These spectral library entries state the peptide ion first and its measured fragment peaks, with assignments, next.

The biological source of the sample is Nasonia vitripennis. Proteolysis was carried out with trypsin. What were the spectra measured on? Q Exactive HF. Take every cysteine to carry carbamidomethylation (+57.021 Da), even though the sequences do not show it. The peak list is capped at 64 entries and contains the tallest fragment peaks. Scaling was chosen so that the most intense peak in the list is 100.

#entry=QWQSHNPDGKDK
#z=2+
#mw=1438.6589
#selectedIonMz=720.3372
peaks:
* 110.071 -> 10 imm H
* 129.102 -> 35 y1-18
* 147.113 -> 8 y1
* 262.139 -> 26 y2
* 287.151 -> 11 a2
* 305.822 -> 7
* 315.145 -> 7 b2
* 447.255 -> 35 y4
* 638.773 -> 7 b11-17^2
* 647.779 -> 7
* 648.268 -> 7
* 659.334 -> 38 y6
* 702.817 -> 23
* 703.305 -> 11
* 711.328 -> 66 p-18^2
* 711.825 -> 100 p-17^2
* 724.429 -> 13
* 763.320 -> 8 b6-18
* 764.310 -> 36 b6-17
* 773.375 -> 26 y7
* 910.427 -> 7 y8
* 997.466 -> 23 y9
Estimated probability: 99%

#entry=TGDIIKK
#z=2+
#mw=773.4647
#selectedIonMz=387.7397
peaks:
* 56.050 -> 2
* 70.066 -> 26
* 72.081 -> 13
* 74.061 -> 33 a1
* 84.045 -> 13
* 84.081 -> 87 imm K-17
* 86.097 -> 39 imm L/I
* 87.056 -> 2
* 88.039 -> 3 imm D
* 101.071 -> 5
* 101.108 -> 5 imm K
* 102.055 -> 6
* 110.071 -> 9
* 112.087 -> 7
* 115.087 -> 2
* 127.086 -> 5
* 129.102 -> 100 y1-18
* 130.087 -> 9 y1-17
* 131.082 -> 13 a2
* 136.075 -> 2
* 141.064 -> 2 b2-18
* 147.113 -> 19 y1
* 155.081 -> 2
* 158.092 -> 6
* 159.076 -> 15 b2
* 173.128 -> 9
* 175.119 -> 36
* 185.165 -> 2
* 186.123 -> 2
* 195.112 -> 2
* 197.164 -> 8
* 200.139 -> 5
* 201.123 -> 5
* 215.409 -> 2
* 220.634 -> 11
* 224.176 -> 2
* 242.187 -> 9
* 274.103 -> 11 b3
* 275.207 -> 12 y2
* 286.139 -> 2 internal GDI
* 289.161 -> 8
* 289.691 -> 5
* 310.160 -> 3
* 343.207 -> 7
* 360.202 -> 2
* 378.227 -> 8
* 378.730 -> 14 p-18^2
* 400.223 -> 2
* 402.244 -> 9
* 403.189 -> 7
* 418.200 -> 2
* 432.578 -> 2
* 440.260 -> 11
* 459.731 -> 3
* 460.762 -> 14
* 473.278 -> 2
* 501.373 -> 5 y4
* 517.306 -> 16
* 531.288 -> 16
* 576.289 -> 5
* 598.379 -> 2
* 616.399 -> 5 y5
* 644.365 -> 6
* 673.418 -> 7 y6
Estimated probability: 99%